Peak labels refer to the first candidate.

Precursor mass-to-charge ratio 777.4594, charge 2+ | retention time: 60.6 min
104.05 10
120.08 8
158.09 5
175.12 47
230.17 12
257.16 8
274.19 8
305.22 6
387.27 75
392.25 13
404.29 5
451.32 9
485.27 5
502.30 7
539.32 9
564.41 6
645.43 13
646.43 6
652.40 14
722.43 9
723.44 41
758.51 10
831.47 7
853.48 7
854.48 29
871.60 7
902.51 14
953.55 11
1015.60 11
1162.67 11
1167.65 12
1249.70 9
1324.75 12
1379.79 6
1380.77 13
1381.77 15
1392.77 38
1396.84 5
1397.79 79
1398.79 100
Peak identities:
y1+: 175.12
y2+: 274.19
y3+: 387.27
y4+: 502.30
y7+: 831.47
y8+: 902.51
y9+: 1015.60
y10+: 1162.67
b1+: 392.25
b2+: 539.32
b3+: 652.40
b4+: 723.44
b5+: 854.48
b6+: 953.55
b8+: 1167.65
b10+: 1379.79
y1-NH3+: 158.09
y2-NH3+: 257.16
y4-NH3+: 485.27
imm M: 104.05
imm F: 120.08
intact tag: 305.22
Best candidate: [TMTpro]-SFLAMVVDIVR
Certainty: 99%
Alternatives: none in contention
Mods: a TMTpro tag on the N-terminus | Elemental formula: C65[13C]7H121N15[15N]2O18S | Calculated monoisotopic mass: 1552.8972 Da | Precursor error: +4.5 ppm | Matched intensity: 50% | Backbone bonds with an ion: 10 of 10 | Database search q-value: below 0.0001 | Protein: Pyridoxal kinase (Pdxk, Q8K183) | Neutral mass: 1552.904 Da

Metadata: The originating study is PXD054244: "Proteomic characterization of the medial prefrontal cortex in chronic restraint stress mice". The sample was taken from Mus musculus. Conditions of this sample: material: medial prefrontal cortex. Cleavage enzyme: trypsin. Recorded on Orbitrap Fusion Lumos.